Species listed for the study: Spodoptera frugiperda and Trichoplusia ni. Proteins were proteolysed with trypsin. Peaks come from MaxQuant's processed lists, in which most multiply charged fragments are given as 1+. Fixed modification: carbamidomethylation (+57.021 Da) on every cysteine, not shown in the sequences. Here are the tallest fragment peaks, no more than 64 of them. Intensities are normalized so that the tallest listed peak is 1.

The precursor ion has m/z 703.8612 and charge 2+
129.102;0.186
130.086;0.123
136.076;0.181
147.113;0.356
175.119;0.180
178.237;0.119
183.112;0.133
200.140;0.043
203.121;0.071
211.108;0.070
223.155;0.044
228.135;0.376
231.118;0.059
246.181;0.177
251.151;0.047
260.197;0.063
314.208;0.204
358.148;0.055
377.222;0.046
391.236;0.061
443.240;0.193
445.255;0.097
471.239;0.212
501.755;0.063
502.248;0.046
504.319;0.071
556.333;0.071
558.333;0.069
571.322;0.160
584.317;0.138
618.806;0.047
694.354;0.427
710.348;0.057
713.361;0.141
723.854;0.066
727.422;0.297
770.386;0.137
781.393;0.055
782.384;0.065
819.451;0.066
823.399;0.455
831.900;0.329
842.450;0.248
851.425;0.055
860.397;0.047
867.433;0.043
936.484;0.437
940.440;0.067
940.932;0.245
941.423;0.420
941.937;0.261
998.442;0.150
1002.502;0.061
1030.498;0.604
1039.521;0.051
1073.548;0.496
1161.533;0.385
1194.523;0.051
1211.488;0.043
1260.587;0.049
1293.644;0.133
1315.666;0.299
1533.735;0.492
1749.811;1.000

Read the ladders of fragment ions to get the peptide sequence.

Precursor m/z = 703.8612, charge = 2+, neutral mass = 1405.708 Da.

y ions, from the C-terminus, starting at water plus a proton (19.018):
y1 147.113: +128.095 = K
y2 246.181: +99.068 = V
y3 377.222: +131.041 = M
y? 694.354: +317.132 = a gap that fits M + W (order open)
y? 823.399: +129.045 = E
y? 936.484: +113.085 = L/I
y? 1073.548: +137.064 = H
y? 1293.644: +220.096 = a gap that fits G + Y (order open)
Last y ion to whole peptide (MH+): 113.07 = L/I

The b series goes from the N-terminus, and its starting value is a proton (1.007):
b? 471.239: +470.232 = residues left unassigned
b? 584.317: +113.078 = L/I
b? 713.361: +129.044 = E
b? 770.386: +57.025 = G
b? 867.433: +97.047 = P
b? 1030.498: +163.065 = Y
b? 1161.533: +131.035 = M
b? 1260.587: +99.054 = V
Remaining mass between the last b ion and MH+ - H2O: 128.12 = K

That gives L{220.096}HLEGPYMVK; these steps do not settle the rest. L is written for L/I.

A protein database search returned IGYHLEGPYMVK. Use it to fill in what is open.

The gap of 220.096 is GY, calculated 220.085.
Its calculated mass is 1405.706 Da, and the precursor gives 1405.708.

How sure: 0.99
Labelled peaks: 147.113 = y1, 246.181 = y2, 377.222 = y3, 694.354 = y6, 823.399 = y7, 936.484 = y8, 1073.548 = y9, 618.806 = y10++, 1293.644 = y11, 471.239 = b4, 584.317 = b5, 713.361 = b6, 770.386 = b7, 867.433 = b8, 1030.498 = b9, 1161.533 = b10, 1260.587 = b11, 129.102 = y1-H2O, 130.086 = y1-NH3, 443.240 = a4, 1002.502 = a9, 358.148 = int(GYH), 136.076 = Imm-Y